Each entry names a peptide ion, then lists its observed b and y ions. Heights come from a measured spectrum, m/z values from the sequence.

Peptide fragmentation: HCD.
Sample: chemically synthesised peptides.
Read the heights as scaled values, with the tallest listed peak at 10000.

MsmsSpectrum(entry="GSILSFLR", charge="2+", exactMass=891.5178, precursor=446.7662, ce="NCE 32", mzs=[145.061, 175.119, 258.145, 288.203, 435.271, 522.303, 635.388, 748.472], intensities=[400, 1500, 1200, 400, 1300, 10000, 9502, 1000], annotation=["b2", "y1", "b3", "y2", "y3", "y4", "y5", "y6"])

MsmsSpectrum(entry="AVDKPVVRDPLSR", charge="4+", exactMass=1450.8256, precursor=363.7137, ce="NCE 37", mzs=[171.113, 175.119, 262.151, 346.873, 372.212, 375.235, 421.746, 471.280, 472.288, 511.287, 519.806, 583.854, 587.315, 641.367], intensities=[500, 2700, 1300, 300, 300, 500, 900, 1600, 10000, 1100, 7202, 1100, 500, 500], annotation=["b2", "y1", "y2", "y9 3+", "y6 2+", "y3", "y7 2+", "y8 2+", "y4", "b5", "y9 2+", "y10 2+", "y5", "y11 2+"])

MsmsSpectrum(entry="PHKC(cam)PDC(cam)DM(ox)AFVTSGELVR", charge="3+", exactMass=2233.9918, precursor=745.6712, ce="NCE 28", mzs=[175.119, 235.119, 387.271, 505.695, 573.336, 579.212, 614.731, 660.367, 688.265, 735.324, 737.799, 761.415, 788.323, 808.358, 860.484, 1000.947, 1007.552, 1078.589], intensities=[1053, 2106, 526, 1053, 2632, 1578, 3684, 3684, 5264, 526, 3684, 10000, 1053, 1053, 6841, 1053, 3684, 1053], annotation=["y1", "b2", "y3", "b8 2+", "y5", "b9 2+", "b10 2+", "y6", "b11 2+", "b6", "b12 2+", "y7", "b13 2+", "y14 2+", "y8", "y17 2+", "y9", "y10"])

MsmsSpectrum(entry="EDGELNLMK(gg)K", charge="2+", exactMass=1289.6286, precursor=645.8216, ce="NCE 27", mzs=[147.113, 245.077, 302.098, 389.251, 431.141, 520.291, 523.787, 581.300, 633.375, 747.418, 860.502, 989.545, 1046.566, 1144.530], intensities=[3899, 800, 1100, 3601, 1400, 6001, 1100, 600, 5298, 10000, 6499, 600, 2300, 800], annotation=["y1", "b2", "b3", "y2", "b4", "y3", "y8 2+", "y9 2+", "y4", "y5", "y6", "y7", "y8", "b9"])

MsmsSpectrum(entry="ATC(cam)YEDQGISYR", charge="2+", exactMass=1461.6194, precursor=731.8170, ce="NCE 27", mzs=[173.092, 175.119, 333.123, 338.182, 425.214, 496.186, 538.298, 565.759, 595.320, 625.229, 645.775, 723.378, 740.256, 838.405, 868.314, 925.336, 967.448, 1038.420, 1130.511, 1290.542], intensities=[1400, 1100, 2400, 1300, 8198, 500, 1200, 200, 5601, 600, 5200, 3799, 400, 7002, 300, 500, 10000, 400, 10000, 3601], annotation=["b2", "y1", "b3", "y2", "y3", "b4", "y4", "y9 2+", "y5", "b5", "y10 2+", "y6", "b6", "y7", "b7", "b8", "y8", "b9", "y9", "y10"])

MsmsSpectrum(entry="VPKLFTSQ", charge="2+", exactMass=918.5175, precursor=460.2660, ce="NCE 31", mzs=[147.076, 197.128, 234.108, 325.223, 335.156, 362.205, 410.732, 438.307, 482.225, 585.376, 595.309, 686.424, 723.404, 773.456, 820.456], intensities=[6099, 2200, 3501, 700, 900, 300, 4900, 900, 600, 600, 800, 600, 4099, 1200, 10000], annotation=["y1", "b2", "y2", "b3", "y3", "y6 2+", "y7 2+", "b4", "y4", "b5", "y5", "b6", "y6", "b7", "y7"])

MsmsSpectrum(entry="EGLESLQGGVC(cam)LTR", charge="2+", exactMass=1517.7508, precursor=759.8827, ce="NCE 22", mzs=[175.119, 187.071, 276.167, 300.155, 389.251, 429.198, 445.729, 502.271, 516.230, 545.787, 549.281, 610.309, 629.314, 648.350, 666.851, 695.361, 705.371, 757.373, 762.393, 814.394, 871.416, 890.451, 970.484, 1003.535, 1090.567, 1130.515, 1219.610, 1243.599, 1344.646], intensities=[1000, 500, 1400, 1100, 900, 1600, 100, 100, 800, 300, 3501, 900, 1500, 600, 700, 200, 2000, 2100, 10000, 500, 200, 6602, 800, 1801, 2900, 200, 800, 300, 200], annotation=["y1", "b2", "y2", "b3", "y3", "b4", "y8 2+", "y9 2+", "b5", "y10 2+", "y4", "y11 2+", "b6", "y5", "y12 2+", "y13 2+", "y6", "b7", "y7", "b8", "b9", "y8", "b10", "y9", "y10", "b11", "y11", "b12", "b13"])

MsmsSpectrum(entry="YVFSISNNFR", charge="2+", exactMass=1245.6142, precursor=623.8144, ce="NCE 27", mzs=[175.119, 263.139, 322.187, 375.698, 410.207, 436.230, 492.749, 497.239, 550.273, 637.305, 750.389, 837.421, 984.490, 1083.558], intensities=[200, 5200, 200, 300, 800, 200, 1300, 500, 800, 5601, 2400, 4600, 10000, 400], annotation=["y1", "b2", "y2", "y6 2+", "b3", "y3", "y8 2+", "b4", "y4", "y5", "y6", "y7", "y8", "y9"])

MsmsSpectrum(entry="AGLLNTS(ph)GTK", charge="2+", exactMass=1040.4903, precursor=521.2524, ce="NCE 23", mzs=[129.066, 147.113, 242.150, 305.182, 355.234, 400.681, 457.223, 469.277, 472.180, 485.734, 573.228, 687.271, 800.355, 913.439, 970.461], intensities=[300, 1600, 7300, 700, 2400, 1200, 3701, 700, 600, 1700, 1801, 10000, 8599, 800, 700], annotation=["b2", "y1", "b3", "y3", "b4", "y7 2+", "y8 2+", "b5", "y4", "y9 2+", "y5", "y6", "y7", "y8", "y9"])

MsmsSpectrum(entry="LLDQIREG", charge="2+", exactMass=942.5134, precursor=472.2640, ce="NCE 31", mzs=[227.175, 342.202, 361.183, 415.722, 474.267, 602.326, 717.353, 830.437], intensities=[1100, 200, 600, 100, 800, 2000, 10000, 2600], annotation=["b2", "b3", "y3", "y7 2+", "y4", "y5", "y6", "y7"])